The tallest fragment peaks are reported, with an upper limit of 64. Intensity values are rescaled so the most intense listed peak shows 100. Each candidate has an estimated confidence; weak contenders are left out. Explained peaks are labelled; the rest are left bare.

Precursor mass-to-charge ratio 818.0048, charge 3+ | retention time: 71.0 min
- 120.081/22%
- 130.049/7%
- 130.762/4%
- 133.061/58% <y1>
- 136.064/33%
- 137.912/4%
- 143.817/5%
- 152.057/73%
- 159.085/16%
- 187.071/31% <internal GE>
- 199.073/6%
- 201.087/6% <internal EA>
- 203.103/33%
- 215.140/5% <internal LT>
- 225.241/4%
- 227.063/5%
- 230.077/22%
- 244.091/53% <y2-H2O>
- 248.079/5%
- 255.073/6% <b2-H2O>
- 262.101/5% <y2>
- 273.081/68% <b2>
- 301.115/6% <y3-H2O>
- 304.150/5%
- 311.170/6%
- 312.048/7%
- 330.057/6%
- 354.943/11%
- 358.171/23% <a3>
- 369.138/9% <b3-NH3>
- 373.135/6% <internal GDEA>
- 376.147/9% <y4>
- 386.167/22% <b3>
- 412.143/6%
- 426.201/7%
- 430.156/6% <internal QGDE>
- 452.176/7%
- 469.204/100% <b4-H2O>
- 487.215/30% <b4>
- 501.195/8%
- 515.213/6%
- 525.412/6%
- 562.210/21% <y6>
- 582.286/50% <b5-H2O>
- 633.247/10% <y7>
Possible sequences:
- [Carbamyl]-DNLTLWTSDTQGDEAEAGEGGEN: 35%
Measured neutral mass: 2450.993 Da

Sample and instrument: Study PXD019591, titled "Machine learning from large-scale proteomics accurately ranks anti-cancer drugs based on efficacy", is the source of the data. The analysed material came from Homo sapiens. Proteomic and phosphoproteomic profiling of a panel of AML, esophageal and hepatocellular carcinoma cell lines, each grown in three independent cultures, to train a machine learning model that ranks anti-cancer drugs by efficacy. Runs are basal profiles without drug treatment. The proteins had been digested by trypsin. The data come from Q Exactive Plus.